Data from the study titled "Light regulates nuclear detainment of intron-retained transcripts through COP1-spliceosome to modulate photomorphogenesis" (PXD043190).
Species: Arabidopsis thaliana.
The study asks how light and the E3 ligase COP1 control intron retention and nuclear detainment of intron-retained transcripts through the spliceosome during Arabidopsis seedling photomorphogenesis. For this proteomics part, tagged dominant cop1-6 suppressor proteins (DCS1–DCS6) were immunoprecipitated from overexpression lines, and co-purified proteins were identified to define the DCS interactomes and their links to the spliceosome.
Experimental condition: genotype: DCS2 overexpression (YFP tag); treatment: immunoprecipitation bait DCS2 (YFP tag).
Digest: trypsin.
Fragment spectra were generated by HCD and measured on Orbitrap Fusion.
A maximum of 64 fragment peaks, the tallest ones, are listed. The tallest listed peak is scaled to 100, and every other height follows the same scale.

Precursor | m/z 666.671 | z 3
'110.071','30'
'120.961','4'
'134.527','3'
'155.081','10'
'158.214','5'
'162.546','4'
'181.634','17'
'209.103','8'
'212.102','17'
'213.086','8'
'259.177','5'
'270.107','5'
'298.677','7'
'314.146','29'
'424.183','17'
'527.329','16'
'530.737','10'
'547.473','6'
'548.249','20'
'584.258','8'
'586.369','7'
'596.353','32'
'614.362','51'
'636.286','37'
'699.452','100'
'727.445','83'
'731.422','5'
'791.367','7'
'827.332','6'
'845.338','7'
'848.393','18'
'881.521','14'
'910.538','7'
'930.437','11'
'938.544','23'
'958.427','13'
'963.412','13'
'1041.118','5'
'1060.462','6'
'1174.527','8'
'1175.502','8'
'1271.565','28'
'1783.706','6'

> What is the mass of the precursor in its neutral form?
Computed: 1996.991 Da. Method: (m/z − 1.00728) × 3.

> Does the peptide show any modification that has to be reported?
No, nothing to report.

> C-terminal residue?
The residue is serine (S).

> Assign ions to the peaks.
314.146: y3 | 791.367: y8 | 848.393: y9 | 963.412: y10 | 1060.462: y11 | 530.737: y11^2 | 1271.565: y14 | 636.286: y14^2 | 527.329: b5 | 614.362: b6 | 727.445: b7 | 881.521: b9 | 938.544: b10 | 596.353: b6-18 | 298.677: b6-18^2 | 586.369: a6 | 699.452: a7 | 155.081: internal PG | 209.103: internal HA | 212.102: internal PGG | 213.086: internal PD | 270.107: internal GPD | 424.183: internal PGGPD | 110.071: imm(H)

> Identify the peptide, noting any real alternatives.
{"RGSIISIPGGPDGGGSYIHAS": "99%"}

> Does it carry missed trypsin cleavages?
1; cleavage was missed after R1.

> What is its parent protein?
Monosaccharide-sensing protein 1 (MSSP1, Q96290), residues 448 to 468.

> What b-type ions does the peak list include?
b5, b6, b7, b9 and b10.

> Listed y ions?
y3, y8, y9, y10, y11 and y14.